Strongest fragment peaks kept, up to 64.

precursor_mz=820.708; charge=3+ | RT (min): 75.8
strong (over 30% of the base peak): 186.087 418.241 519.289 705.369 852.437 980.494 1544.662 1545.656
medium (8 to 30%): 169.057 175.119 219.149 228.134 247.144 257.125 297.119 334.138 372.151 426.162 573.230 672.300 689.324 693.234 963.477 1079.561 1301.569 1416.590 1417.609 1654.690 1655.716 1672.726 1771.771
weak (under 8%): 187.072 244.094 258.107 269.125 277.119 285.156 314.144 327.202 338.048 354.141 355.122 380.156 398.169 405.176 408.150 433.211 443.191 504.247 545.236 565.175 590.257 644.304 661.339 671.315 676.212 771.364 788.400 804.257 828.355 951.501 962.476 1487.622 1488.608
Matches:
1. ANAGEFVVQGADC[Cysteinyl]VQFWTGSVR - very likely
Monoisotopic mass: 2459.0998 Da; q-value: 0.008; From protein: Uncharacterized protein (SMACR_05066, A0A8S8ZZA4); Location: 41-62; Taxon: Sordaria macrospora; Residues the ladder does not order: A1-N2, G10-A11, G19-V21
Ion assignments: 175.119 [y1]; 186.087 [b2]; 187.072 [internal GE]; 219.149 [internal FV-CO]; 228.134 [internal VQ]; 244.094 [internal GAD]; 247.144 [internal FV]; 257.125 [b3]; 258.107 [internal AGE]; 277.119 [internal EF]; 285.156 [internal VQG]; 297.119 [b4-NH3]; 314.144 [b4]; 327.202 [internal VVQ]; 334.138 [internal GEF]; 338.048 [internal DC[Cysteinyl]]; 372.151 [internal NAGE]; 405.176 [internal AGEF]; 418.241 [y4]; 426.162 [b5-NH3]; 433.211 [internal GEFV]; 443.191 [b5]; 519.289 [y5]; 565.175 [internal DC[Cysteinyl]VQ]; 573.230 [b6-NH3]; 590.257 [b6]; 671.315 [b7-H2O]; 672.300 [b7-NH3]; 689.324 [b7]; 705.369 [y6]; 771.364 [b8-NH3]; 788.400 [b8]; 828.355 [y14-NH3²⁺]; 852.437 [y7]; 962.476 [y8-H2O]; 963.477 [y8-NH3]; 980.494 [y8]; 1079.561 [y9]; 1301.569 [y10]; 1416.590 [y11]; 1544.662 [y13]; 1545.656 [y13 M+1]; 1672.726 [y14]

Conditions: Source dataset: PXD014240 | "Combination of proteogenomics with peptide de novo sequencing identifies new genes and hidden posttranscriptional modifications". Organism: Sordaria macrospora. Sample conditions: strain: R19027 (wild type); genotype: wild type; genome: PRJNA391581; material: mycelium; time: 7 days; medium: BMM liquid medium; method: trypsin digestion, pH 8. The digest was prepared with trypsin.